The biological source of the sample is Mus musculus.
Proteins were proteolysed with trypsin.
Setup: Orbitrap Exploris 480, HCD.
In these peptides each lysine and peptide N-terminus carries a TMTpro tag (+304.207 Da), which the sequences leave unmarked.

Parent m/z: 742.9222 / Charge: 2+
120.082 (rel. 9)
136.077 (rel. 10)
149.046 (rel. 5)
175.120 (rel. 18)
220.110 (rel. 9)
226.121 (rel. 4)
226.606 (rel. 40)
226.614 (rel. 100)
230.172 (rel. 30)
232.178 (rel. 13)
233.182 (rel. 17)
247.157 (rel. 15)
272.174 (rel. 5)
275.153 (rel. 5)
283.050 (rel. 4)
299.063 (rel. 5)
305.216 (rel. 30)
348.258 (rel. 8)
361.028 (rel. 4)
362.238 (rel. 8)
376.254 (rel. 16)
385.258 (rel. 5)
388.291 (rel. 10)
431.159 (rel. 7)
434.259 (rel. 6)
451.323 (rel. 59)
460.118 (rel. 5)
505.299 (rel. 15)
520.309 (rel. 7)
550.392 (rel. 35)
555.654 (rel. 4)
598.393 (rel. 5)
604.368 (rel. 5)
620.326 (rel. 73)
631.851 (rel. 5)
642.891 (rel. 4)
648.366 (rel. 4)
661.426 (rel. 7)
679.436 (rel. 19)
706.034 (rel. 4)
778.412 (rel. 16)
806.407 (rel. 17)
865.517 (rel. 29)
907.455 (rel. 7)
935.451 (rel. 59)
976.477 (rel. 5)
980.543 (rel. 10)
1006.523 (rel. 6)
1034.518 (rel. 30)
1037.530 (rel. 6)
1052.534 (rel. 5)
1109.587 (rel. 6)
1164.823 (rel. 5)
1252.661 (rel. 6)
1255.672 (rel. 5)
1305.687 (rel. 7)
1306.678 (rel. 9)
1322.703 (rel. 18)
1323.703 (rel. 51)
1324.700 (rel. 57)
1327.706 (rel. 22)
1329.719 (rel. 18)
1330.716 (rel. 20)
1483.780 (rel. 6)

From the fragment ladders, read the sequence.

The precursor's neutral mass is 1483.830 Da, given m/z 742.9222 and charge 2+.

With water plus a proton (19.018) as the starting point, the y ladder from the C-terminus reads:
y1 451.323: +432.305 = K(+304.21)
y2 550.392: +99.069 = V
y3 679.436: +129.044 = E
y4 865.517: +186.081 = W
y5 980.543: +115.026 = D
y6 1109.587: +129.044 = E
From the last y ion up to MH+: 375.25 = A with the terminal +304.21

For the b series, read from the N-terminus and start from a proton (1.007):
b1 376.254: +375.247 = A with the terminal +304.21
b2 505.299: +129.045 = E
b3 620.326: +115.027 = D
b4 806.407: +186.081 = W
b5 935.451: +129.044 = E
b6 1034.518: +99.067 = V
What is left from the last b ion to MH+ less water: 432.31 = K(+304.21)

The peptide that matches is AEDWEVK, with a calculated mass of 1483.817 Da.

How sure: 99%
Interpreted peaks: cleaved tag 305.22; a1 348.26; b1 376.25; internal EDW 431.16; y1 451.32; b2 505.30; y2 550.39; b3 620.33; y3-H2O 661.43; y3 679.44; a4 778.41; b4 806.41; y4 865.52; a5 907.46; b5 935.45; y5 980.54; a6 1006.52; b6 1034.52; y6 1109.59